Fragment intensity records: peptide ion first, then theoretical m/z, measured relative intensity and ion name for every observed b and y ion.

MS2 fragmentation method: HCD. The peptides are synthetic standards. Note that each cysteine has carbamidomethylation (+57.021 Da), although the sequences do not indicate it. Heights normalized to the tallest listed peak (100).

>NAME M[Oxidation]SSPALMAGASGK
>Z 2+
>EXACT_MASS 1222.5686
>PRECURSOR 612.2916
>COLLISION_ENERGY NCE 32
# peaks
1076.541:8 y_12+
989.508:20 y_11+
902.476:95 y_10+
805.424:18 y_9+
734.387:25 y_8+
621.302:35 y_7+
603.281:5 b_6+
495.258:4 y_11++
490.262:30 y_6+
490.197:2 b_5+
451.742:22 y_10++
419.225:21 y_5+
362.203:5 y_4+
322.107:18 b_3+
291.166:13 y_3+
235.075:100 b_2+
204.134:6 y_2+
147.113:4 y_1+
$$$$

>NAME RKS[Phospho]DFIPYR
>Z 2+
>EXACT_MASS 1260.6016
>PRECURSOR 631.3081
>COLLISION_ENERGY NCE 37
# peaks
827.381:6 b_6+
810.414:36 y_6+
714.297:5 b_5+
695.388:100 y_5+
567.229:6 b_4+
548.319:11 y_4+
435.235:56 y_3+
338.182:4 y_2+
285.203:22 b_2+
175.119:82 y_1+
$$$$

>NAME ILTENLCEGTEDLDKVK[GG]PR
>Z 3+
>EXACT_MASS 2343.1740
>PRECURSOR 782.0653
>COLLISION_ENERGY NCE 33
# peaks
1660.796:22 y_13+
1500.765:23 y_12+
1371.723:59 y_11+
1314.701:21 y_10+
1213.654:31 y_9+
1084.611:48 y_8+
1059.510:69 y_17++
1008.986:20 y_16++
969.584:41 y_7+
944.465:58 y_15++
887.444:40 y_14++
856.500:48 y_6+
830.902:100 y_13++
750.886:34 y_12++
741.473:63 y_5+
686.365:46 y_11++
657.854:18 y_10++
613.378:43 y_4+
571.309:8 b_5+
514.310:60 y_3+
328.223:10 b_3+
272.172:67 y_2+
227.175:60 b_2+
175.119:29 y_1+
$$$$

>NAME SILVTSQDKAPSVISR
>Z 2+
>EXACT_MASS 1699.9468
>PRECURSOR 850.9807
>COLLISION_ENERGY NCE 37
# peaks
1500.838:5 y_14+
1387.754:15 y_13+
1288.686:53 y_12+
1187.638:31 y_11+
1100.606:14 y_10+
1043.573:2 b_10+
972.536:27 b_9+
857.520:54 y_8+
750.923:5 y_14++
729.414:40 b_7+
694.381:8 y_13++
658.388:62 y_6+
644.846:10 y_12++
594.323:8 y_11++
561.336:3 y_5+
550.807:2 y_10++
514.324:2 b_5+
474.303:3 y_4+
413.276:7 b_4+
375.235:7 y_3+
314.207:77 b_3+
262.151:9 y_2+
201.123:100 b_2+
175.119:10 y_1+
$$$$